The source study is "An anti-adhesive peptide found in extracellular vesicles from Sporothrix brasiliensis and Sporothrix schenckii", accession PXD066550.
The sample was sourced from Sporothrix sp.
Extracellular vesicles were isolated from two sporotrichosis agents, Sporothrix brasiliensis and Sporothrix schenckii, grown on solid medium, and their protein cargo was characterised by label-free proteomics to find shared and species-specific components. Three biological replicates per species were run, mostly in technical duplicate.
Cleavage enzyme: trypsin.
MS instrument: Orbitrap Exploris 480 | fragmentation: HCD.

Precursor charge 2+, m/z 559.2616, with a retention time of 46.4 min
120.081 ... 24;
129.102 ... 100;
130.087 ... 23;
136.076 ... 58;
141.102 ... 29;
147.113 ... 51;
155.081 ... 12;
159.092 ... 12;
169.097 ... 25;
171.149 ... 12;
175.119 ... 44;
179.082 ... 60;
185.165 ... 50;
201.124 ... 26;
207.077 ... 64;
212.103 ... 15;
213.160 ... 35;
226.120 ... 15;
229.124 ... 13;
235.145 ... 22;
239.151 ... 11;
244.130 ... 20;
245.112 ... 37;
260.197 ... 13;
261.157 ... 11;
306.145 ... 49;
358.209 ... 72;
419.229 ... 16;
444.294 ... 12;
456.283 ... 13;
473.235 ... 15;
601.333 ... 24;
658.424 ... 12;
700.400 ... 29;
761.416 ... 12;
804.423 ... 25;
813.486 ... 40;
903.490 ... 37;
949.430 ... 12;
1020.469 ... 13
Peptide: PADSLGDEWK
Confidence in the match: more likely than not, 65%
Assignments: 129.102 [y1-H2O]; 147.113 [y1]; 141.102 [a2]; 169.097 [b2]; 130.087 [y1-NH3]; 1020.469 [y9]; 949.430 [y8]; 159.092 [immonium W]